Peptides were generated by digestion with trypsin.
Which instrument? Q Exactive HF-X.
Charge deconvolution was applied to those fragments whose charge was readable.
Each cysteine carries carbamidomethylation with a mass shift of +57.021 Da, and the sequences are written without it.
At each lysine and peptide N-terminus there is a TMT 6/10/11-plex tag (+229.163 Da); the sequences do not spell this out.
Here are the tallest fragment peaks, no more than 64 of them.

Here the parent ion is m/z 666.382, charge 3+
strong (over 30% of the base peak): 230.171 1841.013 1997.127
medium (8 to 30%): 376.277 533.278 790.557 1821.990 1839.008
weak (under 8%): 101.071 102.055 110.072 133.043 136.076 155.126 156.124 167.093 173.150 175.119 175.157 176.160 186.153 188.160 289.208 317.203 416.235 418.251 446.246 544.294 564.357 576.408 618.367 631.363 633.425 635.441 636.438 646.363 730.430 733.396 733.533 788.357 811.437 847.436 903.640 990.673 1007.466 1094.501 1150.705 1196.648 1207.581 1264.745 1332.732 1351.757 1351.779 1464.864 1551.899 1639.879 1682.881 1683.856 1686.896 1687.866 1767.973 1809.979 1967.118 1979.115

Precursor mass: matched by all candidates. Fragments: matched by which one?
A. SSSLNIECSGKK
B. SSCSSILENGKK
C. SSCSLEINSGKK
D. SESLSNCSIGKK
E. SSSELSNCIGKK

Selected: D, SESLSNCSIGKK.

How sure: confident, 99%
Annotation: parent = 1997.127, whole tag = 230.171, y3 = 790.557, y1 = 376.277, b3 = 533.278, b2 = 446.246, y4 = 903.640, b4 = 646.363, y8 = 1351.779, b5 = 733.396, y5 = 990.673, y10 = 1551.899, b1 = 317.203, y6 = 1150.705, b8 = 1094.501, b6 = 847.436, a2 = 418.251, imm E = 102.055, y9 = 1464.864, b7 = 1007.466, a4 = 618.367, imm C(cam) = 133.043, y2 = 733.533, b11++ = 811.437, y7 = 1264.745, b9 = 1207.581, a1 = 289.208